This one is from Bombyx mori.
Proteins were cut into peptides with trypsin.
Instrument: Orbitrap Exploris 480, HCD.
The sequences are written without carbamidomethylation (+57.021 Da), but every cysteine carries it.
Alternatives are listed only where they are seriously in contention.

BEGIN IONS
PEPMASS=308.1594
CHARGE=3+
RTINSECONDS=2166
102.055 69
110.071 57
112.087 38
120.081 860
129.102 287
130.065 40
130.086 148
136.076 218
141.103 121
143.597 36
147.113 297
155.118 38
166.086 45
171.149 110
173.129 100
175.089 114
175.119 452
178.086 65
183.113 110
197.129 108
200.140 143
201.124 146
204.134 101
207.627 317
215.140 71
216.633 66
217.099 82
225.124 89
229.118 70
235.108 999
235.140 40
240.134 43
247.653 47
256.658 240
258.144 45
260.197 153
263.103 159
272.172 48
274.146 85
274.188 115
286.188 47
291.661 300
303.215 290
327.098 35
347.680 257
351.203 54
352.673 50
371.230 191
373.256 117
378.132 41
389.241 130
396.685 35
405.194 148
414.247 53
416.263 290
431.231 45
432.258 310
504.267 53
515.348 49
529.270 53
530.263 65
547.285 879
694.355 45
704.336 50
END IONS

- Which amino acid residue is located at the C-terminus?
  That is arginine (R).

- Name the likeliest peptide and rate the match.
  1. LDFDEKR, probability 0.99

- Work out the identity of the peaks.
  y1 at 175.119 | y2 at 303.215 | y3 at 432.258 | y3++ at 216.633 | y4 at 547.285 | y4++ at 274.146 | y5 at 694.355 | y5++ at 347.680 | y6++ at 405.194 | b2 at 229.118 | y2-NH3 at 286.188 | y2-NH3++ at 143.597 | y3-H2O at 414.247 | y3-H2O++ at 207.627 | y4-H2O at 529.270 | y4-NH3 at 530.263 | y6-NH3++ at 396.685 | a2 at 201.124 | int DF-CO at 235.108 | int EK-H2O at 240.134 | int EK at 258.144 | int DF at 263.103 | int DFD at 378.132 | imm. E at 102.055 | imm. R-NH3 at 112.087 | imm. F at 120.081

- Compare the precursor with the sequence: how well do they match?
  With a calculated m/z of 308.1591, the error comes to +0.8 ppm.

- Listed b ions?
  b2.

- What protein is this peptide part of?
  Uncharacterized protein (101745703, A0A8R2AF86), residues 130 to 136.

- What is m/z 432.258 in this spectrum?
  You are looking at y3 at m/z 432.258, which corresponds to the last 3 residues (EKR), charge 1+.